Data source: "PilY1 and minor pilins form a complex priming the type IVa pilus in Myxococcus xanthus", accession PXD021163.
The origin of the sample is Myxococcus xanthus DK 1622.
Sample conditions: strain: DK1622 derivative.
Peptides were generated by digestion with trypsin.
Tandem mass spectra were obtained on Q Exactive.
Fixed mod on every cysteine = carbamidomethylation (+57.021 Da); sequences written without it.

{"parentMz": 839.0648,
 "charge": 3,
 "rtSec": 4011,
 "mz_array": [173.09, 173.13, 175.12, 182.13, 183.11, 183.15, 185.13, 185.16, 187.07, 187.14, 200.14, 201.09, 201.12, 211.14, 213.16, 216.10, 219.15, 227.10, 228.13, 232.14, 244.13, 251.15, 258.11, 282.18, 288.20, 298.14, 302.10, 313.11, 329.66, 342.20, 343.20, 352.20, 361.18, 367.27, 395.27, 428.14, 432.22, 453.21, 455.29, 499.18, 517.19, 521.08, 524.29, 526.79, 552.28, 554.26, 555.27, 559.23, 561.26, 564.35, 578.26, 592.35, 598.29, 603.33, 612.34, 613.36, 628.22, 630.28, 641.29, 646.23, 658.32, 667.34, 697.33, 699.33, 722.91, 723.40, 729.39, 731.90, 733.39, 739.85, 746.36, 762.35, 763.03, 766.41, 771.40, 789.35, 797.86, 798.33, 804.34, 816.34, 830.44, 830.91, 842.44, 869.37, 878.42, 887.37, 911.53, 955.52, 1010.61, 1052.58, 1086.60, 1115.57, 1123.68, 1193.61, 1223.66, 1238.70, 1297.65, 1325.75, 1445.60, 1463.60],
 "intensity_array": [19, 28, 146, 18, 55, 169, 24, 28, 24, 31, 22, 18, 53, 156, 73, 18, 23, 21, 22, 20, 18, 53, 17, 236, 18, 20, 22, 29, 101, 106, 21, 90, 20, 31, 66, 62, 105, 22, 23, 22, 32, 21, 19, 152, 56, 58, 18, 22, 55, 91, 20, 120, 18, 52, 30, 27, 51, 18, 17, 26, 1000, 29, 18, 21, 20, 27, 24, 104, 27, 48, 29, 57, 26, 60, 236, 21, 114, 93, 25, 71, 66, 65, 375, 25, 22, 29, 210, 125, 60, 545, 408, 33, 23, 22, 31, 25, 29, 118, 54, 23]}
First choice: GGTDDAEGLATETSGTPLALPEAGER [almost certain, 99%]
Modifications: none
Chemical formula: C103H167N29O44
Calculated monoisotopic mass: 2514.1722 Da
Bonds covered: 14 of 25
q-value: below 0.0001
Protein's organism: Myxococcus xanthus
Measured neutral mass: 2514.173 Da
Order taken from the database: G1-T3, D4-A6, G8-L9, T11-T16, G24-E25
Fragment ions:
y1	175.12
y3	361.18
y4	432.22
y5	561.26
y6	658.32
y6++	329.66
y7	771.40
y8	842.44
y9	955.52
y10	1052.58
y10++	526.79
b3	216.10
b6	517.19
b7	646.23
b9	816.34
b10	887.37
b16	1463.60
y6-NH3	641.29
y12-NH3	1193.61
b4-H2O	313.11
b5-H2O	428.14
b6-H2O	499.18
b7-H2O	628.22
b9-H2O	798.33
b10-H2O	869.37
b16-H2O	1445.60
int. AT	173.09
int. PL-CO	183.15
int. LA	185.13
int. DA	187.07
int. AE	201.09
int. PL	211.14
int. PE	227.10
int. AEG	258.11
int. PLA	282.18
int. PEA	298.14
int. DDA	302.10
int. GLAT	343.20
int. PLAL	395.27